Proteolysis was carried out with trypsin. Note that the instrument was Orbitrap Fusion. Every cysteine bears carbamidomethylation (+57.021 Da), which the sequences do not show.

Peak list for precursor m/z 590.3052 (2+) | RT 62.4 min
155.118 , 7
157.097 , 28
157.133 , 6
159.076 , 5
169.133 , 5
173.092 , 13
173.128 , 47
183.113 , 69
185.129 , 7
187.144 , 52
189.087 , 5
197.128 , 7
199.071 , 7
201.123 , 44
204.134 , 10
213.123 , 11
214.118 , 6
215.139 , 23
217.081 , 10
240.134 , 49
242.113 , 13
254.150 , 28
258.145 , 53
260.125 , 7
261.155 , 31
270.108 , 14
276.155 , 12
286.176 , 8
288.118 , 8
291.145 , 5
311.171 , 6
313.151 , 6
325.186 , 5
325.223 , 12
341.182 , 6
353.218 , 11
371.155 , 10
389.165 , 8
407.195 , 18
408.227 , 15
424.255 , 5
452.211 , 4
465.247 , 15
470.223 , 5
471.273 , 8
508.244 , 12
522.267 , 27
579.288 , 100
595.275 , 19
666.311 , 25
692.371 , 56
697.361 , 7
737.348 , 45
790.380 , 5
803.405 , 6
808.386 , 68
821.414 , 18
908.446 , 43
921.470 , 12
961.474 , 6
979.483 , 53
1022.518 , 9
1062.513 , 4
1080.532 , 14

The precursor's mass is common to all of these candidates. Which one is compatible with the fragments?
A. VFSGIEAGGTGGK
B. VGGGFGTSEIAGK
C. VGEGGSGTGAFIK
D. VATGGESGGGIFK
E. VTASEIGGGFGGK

E, which is VTASEIGGGFGGK.

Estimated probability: 99%
Annotated peaks: int. AS (159.076) | int. TA (173.092) | a2 (173.128) | b2-H2O (183.113) | int. SE-CO (189.087) | int. SE-H2O (199.071) | b2 (201.123) | y2 (204.134) | int. SE (217.081) | int. TAS-H2O (242.113) | b3-H2O (254.150) | int. TAS (260.125) | y3 (261.155) | int. ASE-H2O (270.108) | int. ASE (288.118) | b4-H2O (341.182) | int. TASE (389.165) | y4 (408.227) | y5 (465.247) | b5-H2O (470.223) | y6 (522.267) | y7 (579.288) | y8 (692.371) | y9-H2O (803.405) | y9 (821.414) | y10 (908.446) | y11-H2O (961.474) | y11 (979.483) | y12-H2O (1062.513) | y12 (1080.532)